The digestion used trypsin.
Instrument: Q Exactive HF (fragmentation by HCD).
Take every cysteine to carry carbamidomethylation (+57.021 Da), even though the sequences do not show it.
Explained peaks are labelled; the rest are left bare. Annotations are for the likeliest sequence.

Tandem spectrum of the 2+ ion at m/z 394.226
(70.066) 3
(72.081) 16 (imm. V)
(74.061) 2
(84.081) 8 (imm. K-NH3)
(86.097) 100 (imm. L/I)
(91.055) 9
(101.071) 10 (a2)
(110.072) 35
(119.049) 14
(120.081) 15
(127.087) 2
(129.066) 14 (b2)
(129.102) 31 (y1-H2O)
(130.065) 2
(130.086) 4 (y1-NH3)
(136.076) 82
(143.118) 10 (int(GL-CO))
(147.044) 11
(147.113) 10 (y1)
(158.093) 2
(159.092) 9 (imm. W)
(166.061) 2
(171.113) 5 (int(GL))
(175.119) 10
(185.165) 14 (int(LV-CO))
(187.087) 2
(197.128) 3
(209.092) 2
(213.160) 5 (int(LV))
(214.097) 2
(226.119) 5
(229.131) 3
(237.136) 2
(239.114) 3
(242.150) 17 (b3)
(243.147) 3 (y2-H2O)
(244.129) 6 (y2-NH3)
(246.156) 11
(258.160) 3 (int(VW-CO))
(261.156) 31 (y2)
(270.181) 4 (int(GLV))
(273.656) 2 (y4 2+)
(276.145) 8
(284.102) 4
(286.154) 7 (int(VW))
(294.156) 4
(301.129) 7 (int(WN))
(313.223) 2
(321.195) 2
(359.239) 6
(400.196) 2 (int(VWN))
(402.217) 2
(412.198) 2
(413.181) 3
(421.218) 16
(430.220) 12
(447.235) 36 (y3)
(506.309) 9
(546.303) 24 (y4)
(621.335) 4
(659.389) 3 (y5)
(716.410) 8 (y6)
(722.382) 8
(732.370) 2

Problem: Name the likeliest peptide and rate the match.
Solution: AGLVWNK
Est. probability: 0.99
Other possibilities: none
Further peaks fit a co-eluting peptide: YGVHTDFIAR, 3+, precursor 393.54. Ions: y1 175.119, y2 246.156, y3 359.239, y4 506.309, y5 621.335, y6 722.382